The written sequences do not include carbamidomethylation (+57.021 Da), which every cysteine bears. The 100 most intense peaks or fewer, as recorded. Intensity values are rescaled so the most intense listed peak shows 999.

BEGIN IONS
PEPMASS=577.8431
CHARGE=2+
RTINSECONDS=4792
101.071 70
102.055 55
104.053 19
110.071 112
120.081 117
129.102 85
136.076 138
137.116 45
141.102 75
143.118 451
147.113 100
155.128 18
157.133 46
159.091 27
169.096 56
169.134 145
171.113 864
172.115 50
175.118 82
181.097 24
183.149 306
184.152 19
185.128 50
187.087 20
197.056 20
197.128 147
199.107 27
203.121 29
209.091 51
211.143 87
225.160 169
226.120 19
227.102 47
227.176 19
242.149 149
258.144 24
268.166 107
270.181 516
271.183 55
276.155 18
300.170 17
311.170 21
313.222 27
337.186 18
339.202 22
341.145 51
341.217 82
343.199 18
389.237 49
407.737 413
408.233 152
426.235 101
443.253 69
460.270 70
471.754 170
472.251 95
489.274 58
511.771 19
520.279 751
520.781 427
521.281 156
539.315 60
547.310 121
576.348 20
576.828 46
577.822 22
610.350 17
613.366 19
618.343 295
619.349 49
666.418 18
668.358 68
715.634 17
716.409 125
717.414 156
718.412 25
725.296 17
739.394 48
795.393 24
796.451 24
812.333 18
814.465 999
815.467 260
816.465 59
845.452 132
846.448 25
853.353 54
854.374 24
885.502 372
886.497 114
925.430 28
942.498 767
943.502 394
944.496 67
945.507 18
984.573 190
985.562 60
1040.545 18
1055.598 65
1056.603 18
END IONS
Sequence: VAVAPVASALEK
Reliability: confident
Elemental formula: C52H91N13O16
Calculated mass: 1153.6707 Da
Backbone bonds with an ion: 11 of 11
Taxon: Homo sapiens
Observed mass: 1153.672 Da
Residues the ladder does not order: none
Marked peaks: immonium E = 102.055, y1-H2O = 129.102, internal-AP-CO = 141.102, a2 = 143.118, y1 = 147.113, internal-AL-CO = 157.133, internal-AP = 169.096, internal-PV-CO = 169.134, b2 = 171.113, b2 M+1 = 172.115, internal-AL = 185.128, internal-PV = 197.128, internal-AVA = 242.149, y2-H2O = 258.144, internal-VAP = 268.166, b3 = 270.181, b3 M+1 = 271.183, y2 = 276.155, a4 = 313.222, internal-AVAP = 339.202, b4 = 341.217, internal-ASAL = 343.199, y3 = 389.237, y8++ = 407.737, internal-PVASA = 426.235, y9++ = 443.253, y4 = 460.270, internal-PVASAL = 539.315, y5 = 547.310, y6 = 618.343, y6 M+1 = 619.349, y7 = 717.414, y7 M+1 = 718.412, y8-H2O = 796.451, y8 = 814.465, y8 M+1 = 815.467, y8 M+2 = 816.465, y9 = 885.502, y10 = 984.573, y11 = 1055.598, y11 M+1 = 1056.603

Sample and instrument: The biological material was derived from Homo sapiens. Conditions of this sample: material: cultured cells; method: SILAC triplex (light, medium, heavy), Q Exactive HCD DDA; mixed cell types: embryonic stem cells, embryonic stem cell-derived MSC, bone marrow-derived MSC; extract: chromatin-bound protein fraction; fraction: 6. MS2 fragmentation method: HCD.